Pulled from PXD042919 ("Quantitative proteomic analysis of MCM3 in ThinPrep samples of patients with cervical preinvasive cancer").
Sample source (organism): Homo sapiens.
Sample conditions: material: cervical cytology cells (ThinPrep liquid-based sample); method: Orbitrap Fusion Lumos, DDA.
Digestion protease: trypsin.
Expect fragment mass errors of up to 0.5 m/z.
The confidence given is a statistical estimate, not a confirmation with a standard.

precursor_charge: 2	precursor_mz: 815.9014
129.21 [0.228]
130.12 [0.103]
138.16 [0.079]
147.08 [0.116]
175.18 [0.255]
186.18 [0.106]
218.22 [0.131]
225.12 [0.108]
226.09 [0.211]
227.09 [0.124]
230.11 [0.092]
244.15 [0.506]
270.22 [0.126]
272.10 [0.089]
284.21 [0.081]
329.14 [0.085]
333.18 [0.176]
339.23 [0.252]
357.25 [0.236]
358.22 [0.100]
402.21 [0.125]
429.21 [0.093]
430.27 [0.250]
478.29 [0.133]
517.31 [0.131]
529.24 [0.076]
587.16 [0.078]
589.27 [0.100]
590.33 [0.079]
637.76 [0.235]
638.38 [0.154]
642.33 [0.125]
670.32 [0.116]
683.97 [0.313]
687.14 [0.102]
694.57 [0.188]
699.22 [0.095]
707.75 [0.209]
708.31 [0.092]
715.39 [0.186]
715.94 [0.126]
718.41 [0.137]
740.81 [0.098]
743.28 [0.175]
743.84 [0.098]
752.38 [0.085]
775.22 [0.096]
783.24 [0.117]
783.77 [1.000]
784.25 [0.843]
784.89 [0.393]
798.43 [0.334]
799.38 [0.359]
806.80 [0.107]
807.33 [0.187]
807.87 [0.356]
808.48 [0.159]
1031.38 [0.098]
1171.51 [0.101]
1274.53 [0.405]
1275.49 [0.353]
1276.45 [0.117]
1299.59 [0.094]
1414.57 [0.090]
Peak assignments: y1 +K = 147.08 | y4 +GKP = 429.21 | y5 +C(cam) = 589.27 | y11 = 1274.53 | y11^2+ = 637.76 | b3 +DKL = 357.25 | b6 +PEC(cam) = 743.28 | y6-H2O = 670.32 | b3-H2O = 339.23 | a3 = 329.14 | a6 = 715.39 | b2-H2O or y2-H2O = 226.09 | y2 or b2 = 244.15 | y12^2+ or b12^2+ = 694.57 | precursor-H2O^2+ = 806.80 | precursor-NH3^2+ = 807.87 | y11 iso1 = 1275.49
Possible peptides:
#1 DKLPEC(cam)EAVC(cam)GKPK (prob. 0.99)
Mods: carbamidomethylation on C6 and carbamidomethylation on C10
Formula: C68H115N19O23S2
Calculated monoisotopic mass: 1629.7855 Da
Precursor mass error: +1.7 ppm
Explained intensity: 31%
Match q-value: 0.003